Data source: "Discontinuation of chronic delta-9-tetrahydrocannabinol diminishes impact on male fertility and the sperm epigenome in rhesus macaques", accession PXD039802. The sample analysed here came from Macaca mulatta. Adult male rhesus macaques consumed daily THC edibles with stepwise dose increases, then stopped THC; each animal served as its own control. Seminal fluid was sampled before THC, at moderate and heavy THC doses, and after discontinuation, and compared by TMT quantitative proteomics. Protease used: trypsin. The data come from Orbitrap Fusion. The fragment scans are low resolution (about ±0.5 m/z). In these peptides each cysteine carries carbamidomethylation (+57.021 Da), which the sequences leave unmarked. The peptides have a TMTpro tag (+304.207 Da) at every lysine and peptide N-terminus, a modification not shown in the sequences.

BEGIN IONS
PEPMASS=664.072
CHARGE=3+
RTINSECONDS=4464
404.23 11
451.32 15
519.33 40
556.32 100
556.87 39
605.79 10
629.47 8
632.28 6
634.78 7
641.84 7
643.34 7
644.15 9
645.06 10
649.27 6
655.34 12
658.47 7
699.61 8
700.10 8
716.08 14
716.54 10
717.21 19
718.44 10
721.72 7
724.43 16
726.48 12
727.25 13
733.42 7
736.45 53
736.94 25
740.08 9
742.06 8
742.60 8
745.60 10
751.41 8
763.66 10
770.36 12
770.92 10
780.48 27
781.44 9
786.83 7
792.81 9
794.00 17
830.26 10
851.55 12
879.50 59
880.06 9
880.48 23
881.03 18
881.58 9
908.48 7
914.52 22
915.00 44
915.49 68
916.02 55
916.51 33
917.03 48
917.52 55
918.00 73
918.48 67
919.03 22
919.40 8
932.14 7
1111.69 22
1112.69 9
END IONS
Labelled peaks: 451.32 y1 +K | 1111.69 y4 +PMK | 556.32 y4 2+ | 605.79 y5 2+ +V | 736.45 y7 2+ +FN | 794.00 y8 2+ +D | 404.23 b1 +V | 519.33 b2 +D | 780.48 b4 +FN | 879.50 b5 +V | 770.36 b8 2+ +PMK | 781.44 b4 iso1 | 1112.69 y4 iso1
Leading candidate: VDFNVPMKK
Estimated confidence: very strong
PTMs: only the fixed ones
Elemental formula: C73[13C]21H155N15[15N]6O22S
Matched intensity: 29%
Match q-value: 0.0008
Residues whose order the peaks leave open: F3-N4, P6-K8